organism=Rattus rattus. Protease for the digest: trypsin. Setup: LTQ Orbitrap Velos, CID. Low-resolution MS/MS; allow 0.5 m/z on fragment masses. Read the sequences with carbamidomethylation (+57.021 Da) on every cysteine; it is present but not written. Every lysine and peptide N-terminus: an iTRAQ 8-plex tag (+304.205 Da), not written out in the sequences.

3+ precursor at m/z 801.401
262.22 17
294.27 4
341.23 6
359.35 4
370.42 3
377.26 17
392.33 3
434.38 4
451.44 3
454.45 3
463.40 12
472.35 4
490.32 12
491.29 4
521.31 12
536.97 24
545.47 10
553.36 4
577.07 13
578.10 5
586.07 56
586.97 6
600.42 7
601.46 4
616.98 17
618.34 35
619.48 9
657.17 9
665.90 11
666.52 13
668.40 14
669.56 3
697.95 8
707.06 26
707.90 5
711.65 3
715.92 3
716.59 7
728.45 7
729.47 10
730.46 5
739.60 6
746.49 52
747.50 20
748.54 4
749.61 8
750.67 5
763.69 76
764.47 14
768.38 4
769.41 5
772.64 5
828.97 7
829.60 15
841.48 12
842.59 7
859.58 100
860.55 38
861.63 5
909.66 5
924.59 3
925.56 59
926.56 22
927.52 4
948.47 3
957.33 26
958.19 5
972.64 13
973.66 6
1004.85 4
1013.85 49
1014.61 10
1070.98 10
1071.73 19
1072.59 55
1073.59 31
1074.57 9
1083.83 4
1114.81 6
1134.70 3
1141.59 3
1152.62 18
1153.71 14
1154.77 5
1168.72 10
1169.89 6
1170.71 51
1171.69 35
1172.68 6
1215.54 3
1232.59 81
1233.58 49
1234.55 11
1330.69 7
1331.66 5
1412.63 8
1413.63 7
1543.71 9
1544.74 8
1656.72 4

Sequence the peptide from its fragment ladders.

Neutral mass 2401.181 Da (precursor m/z 801.401, 3+).

The y-ion series, read from the C-terminus, with a start of 19.018 (water plus a proton):
y2 262.22: +243.20 = possibly D + Q, or E + N, or G + W, or R + S
y3 377.26: +115.04 = D
y4 490.32: +113.06 = L/I
y5 618.34: +128.02 = Q
y6 746.49: +128.15 = Q
y7 859.58: +113.09 = L/I
y8 972.64: +113.06 = L/I
y10 1170.71: +198.07 = possibly P + T, or V + V
y11 1330.69: +159.98 = C(+57.02)
Mass difference, last y ion to MH+: 1071.50 = a gap of unknown composition

b-ion series, N-terminus onward, starting at 1.007 (a proton):
b1 392.33: +391.32 = S with the terminal +304.21
b2 521.31: +128.98 = E
b3 668.40: +147.09 = F
b5 925.56: +257.16 = possibly A + W, or C(+57.02) + P, or E + Q, or R + T
b6 1072.59: +147.03 = F
b7 1232.59: +160.00 = C(+57.02)
b(n) 1543.71: +311.12 = a gap of unknown composition

Sequence with mass gaps: SEF<257.16>FC<198.07>LLQQLD<243.20>. Mass does not tell L from I, so L stands for either.

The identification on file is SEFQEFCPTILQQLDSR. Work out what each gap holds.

QE accounts for the 257.16 gap (calc. 257.101).
PT accounts for the 198.07 gap (calc. 198.100).
SR accounts for the 243.20 gap (calc. 243.133).
Peptide mass: 2401.189 Da (calculated).

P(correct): 99%
Peak labels: 859.58 -> y7; 1232.59 -> b7; 763.69 -> b10-H2O^2; 925.56 -> b5; 586.07 -> y10^2; 1072.59 -> b6; 746.49 -> y6; 1170.71 -> y10; 1013.85 -> b14^2; 1233.58 -> b7 M+1; 860.55 -> y7 M+1; 1171.69 -> y10 M+1; 618.34 -> y5; 957.33 -> b13^2; 707.06 -> b9-H2O^2; 926.56 -> b5 M+1; 747.50 -> y6 M+1; 262.22 -> y2; 616.98 -> b7^2; 377.26 -> y3; 668.40 -> b3; 972.64 -> y8; 577.07 -> y10-H2O^2; 521.31 -> b2; 490.32 -> y4; 463.40 -> b5^2; 841.48 -> y7-H2O; 729.47 -> y6-NH3; 1070.98 -> b15^2; 1543.71 -> b10; 619.48 -> y5 M+1; 1544.74 -> b10 M+1; 828.97 -> b11^2; 1330.69 -> y11; 728.45 -> y6-H2O; 600.42 -> y5-H2O; 1114.81 -> b16^2; 739.60 -> y12^2; 973.66 -> y8 M+1; 772.64 -> b10^2; 1331.66 -> y11 M+1; 472.35 -> y4-H2O; 491.29 -> y4 M+1; 392.33 -> b1; 669.56 -> b3 M+1; 715.92 -> b9^2; 1215.54 -> b7-NH3